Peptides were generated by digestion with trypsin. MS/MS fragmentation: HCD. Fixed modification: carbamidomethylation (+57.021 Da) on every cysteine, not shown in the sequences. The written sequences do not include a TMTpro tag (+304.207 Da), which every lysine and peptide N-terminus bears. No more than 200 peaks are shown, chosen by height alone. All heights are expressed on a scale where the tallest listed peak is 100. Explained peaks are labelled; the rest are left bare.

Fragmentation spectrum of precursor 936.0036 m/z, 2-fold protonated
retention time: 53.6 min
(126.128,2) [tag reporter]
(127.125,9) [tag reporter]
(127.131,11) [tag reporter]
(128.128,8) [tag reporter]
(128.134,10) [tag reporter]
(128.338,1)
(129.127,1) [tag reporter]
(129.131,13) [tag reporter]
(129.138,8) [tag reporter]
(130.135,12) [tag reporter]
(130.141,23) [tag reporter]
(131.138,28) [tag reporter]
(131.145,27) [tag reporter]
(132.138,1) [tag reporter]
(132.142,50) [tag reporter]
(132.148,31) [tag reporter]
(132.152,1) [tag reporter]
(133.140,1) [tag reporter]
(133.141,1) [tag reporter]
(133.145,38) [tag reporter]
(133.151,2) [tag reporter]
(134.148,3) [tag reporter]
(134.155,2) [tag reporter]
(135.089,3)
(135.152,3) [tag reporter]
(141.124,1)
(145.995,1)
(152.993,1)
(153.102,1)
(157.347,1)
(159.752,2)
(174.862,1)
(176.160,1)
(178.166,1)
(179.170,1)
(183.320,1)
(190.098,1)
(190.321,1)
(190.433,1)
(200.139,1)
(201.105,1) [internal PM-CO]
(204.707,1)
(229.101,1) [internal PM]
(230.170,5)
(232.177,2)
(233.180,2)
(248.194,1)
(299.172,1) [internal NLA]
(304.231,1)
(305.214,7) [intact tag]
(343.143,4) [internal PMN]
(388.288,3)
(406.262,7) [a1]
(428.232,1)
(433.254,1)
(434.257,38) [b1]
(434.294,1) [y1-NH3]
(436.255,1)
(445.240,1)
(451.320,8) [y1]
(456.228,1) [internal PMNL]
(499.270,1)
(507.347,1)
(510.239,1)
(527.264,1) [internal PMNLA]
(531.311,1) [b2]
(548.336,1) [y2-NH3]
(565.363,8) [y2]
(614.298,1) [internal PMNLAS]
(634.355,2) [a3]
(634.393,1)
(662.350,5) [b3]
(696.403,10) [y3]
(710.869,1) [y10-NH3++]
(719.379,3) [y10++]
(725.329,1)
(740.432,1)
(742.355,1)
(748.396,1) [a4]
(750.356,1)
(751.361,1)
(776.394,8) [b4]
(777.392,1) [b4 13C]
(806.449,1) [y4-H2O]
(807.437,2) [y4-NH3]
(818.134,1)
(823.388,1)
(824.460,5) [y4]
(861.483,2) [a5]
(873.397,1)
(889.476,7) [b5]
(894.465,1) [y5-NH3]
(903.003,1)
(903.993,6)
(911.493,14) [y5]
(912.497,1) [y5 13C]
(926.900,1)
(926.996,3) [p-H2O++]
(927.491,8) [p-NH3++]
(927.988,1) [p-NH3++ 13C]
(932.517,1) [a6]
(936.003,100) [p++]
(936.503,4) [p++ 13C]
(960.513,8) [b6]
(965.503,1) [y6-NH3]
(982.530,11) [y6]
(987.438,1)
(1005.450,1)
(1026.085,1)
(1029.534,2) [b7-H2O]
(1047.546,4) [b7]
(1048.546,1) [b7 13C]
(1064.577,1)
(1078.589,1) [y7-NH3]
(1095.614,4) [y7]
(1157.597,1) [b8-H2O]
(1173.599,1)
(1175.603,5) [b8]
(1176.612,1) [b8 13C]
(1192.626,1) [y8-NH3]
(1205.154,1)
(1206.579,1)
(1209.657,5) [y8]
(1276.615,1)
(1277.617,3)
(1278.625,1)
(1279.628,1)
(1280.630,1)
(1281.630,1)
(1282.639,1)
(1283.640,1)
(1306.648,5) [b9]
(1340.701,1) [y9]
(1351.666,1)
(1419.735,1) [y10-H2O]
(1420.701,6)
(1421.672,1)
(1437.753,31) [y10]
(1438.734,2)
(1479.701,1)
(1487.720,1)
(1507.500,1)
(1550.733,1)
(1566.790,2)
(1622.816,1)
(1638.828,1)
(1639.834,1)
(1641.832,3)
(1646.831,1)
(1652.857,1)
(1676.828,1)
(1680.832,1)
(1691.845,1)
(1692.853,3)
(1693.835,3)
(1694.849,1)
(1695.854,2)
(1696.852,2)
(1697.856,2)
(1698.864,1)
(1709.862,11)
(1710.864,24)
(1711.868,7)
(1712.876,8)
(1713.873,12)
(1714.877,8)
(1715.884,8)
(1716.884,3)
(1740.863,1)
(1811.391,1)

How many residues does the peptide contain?
Residue count: 11.

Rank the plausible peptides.
  EPMNLASQMNK: 99%